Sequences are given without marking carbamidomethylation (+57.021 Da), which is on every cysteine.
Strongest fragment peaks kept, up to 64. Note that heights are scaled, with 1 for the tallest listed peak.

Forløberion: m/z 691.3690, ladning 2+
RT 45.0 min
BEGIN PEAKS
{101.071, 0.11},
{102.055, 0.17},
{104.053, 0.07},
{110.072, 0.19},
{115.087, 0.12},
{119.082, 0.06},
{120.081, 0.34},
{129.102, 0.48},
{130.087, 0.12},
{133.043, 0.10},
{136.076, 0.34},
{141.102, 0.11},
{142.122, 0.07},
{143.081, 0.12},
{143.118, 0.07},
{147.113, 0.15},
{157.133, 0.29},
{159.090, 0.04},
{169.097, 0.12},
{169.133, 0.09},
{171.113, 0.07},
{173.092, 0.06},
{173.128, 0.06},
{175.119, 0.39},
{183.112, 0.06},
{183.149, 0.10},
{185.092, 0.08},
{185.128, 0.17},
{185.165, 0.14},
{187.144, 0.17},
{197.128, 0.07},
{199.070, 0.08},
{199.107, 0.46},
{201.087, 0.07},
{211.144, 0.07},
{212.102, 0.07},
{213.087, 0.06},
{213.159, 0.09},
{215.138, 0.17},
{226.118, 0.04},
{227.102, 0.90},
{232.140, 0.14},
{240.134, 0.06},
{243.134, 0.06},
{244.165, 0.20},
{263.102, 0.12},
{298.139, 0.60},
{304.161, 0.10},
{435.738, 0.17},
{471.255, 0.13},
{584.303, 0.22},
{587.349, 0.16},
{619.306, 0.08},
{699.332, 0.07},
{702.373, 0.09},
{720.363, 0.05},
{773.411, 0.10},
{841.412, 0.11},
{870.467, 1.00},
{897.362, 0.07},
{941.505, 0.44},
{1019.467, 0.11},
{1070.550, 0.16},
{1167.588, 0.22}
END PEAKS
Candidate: LTPEAPADEIVAR (99%)
Modifications: none
Chemical formula: C60H100N16O21
Theoretical neutral mass: 1380.7249 Da
Precursor mass error: -1.0 ppm
Protein: Stress-response A/B barrel domain-containing protein (PANT1444_LOCUS12758, A0A7S0ETS2)
Location: 183-195
Species: Phaeocystis antarctica
Annotated peaks:
BEGIN PEAKS
{101.071, 0.11} = ?,
{102.055, 0.17} = immonium E,
{104.053, 0.07} = ?,
{110.072, 0.19} = ?,
{115.087, 0.12} = ?,
{119.082, 0.06} = ?,
{120.081, 0.34} = ?,
{129.102, 0.48} = ?,
{130.087, 0.12} = ?,
{133.043, 0.10} = ?,
{136.076, 0.34} = ?,
{141.102, 0.11} = ?,
{142.122, 0.07} = ?,
{143.081, 0.12} = ?,
{143.118, 0.07} = ?,
{147.113, 0.15} = ?,
{157.133, 0.29} = ?,
{159.090, 0.04} = ?,
{169.097, 0.12} = ?,
{169.133, 0.09} = ?,
{171.113, 0.07} = ?,
{173.092, 0.06} = ?,
{173.128, 0.06} = ?,
{175.119, 0.39} = y1,
{183.112, 0.06} = ?,
{183.149, 0.10} = ?,
{185.092, 0.08} = ?,
{185.128, 0.17} = ?,
{185.165, 0.14} = ?,
{187.144, 0.17} = a2,
{197.128, 0.07} = b2-H2O,
{199.070, 0.08} = ?,
{199.107, 0.46} = ?,
{201.087, 0.07} = ?,
{211.144, 0.07} = ?,
{212.102, 0.07} = ?,
{213.087, 0.06} = ?,
{213.159, 0.09} = ?,
{215.138, 0.17} = b2,
{226.118, 0.04} = ?,
{227.102, 0.90} = ?,
{232.140, 0.14} = ?,
{240.134, 0.06} = internal APA,
{243.134, 0.06} = ?,
{244.165, 0.20} = ?,
{263.102, 0.12} = ?,
{298.139, 0.60} = internal PEA,
{304.161, 0.10} = ?,
{435.738, 0.17} = y8++,
{471.255, 0.13} = y9++,
{584.303, 0.22} = y11++,
{587.349, 0.16} = y5,
{619.306, 0.08} = ?,
{699.332, 0.07} = ?,
{702.373, 0.09} = y6,
{720.363, 0.05} = ?,
{773.411, 0.10} = y7,
{841.412, 0.11} = ?,
{870.467, 1.00} = y8,
{897.362, 0.07} = ?,
{941.505, 0.44} = y9,
{1019.467, 0.11} = ?,
{1070.550, 0.16} = y10,
{1167.588, 0.22} = y11
END PEAKS

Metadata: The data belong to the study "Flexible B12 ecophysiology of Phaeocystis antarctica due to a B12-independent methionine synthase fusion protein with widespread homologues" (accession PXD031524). The sample under study is from Phaeocystis antarctica. The peptides come from proteins digested with trypsin. The spectra were recorded on Q Exactive.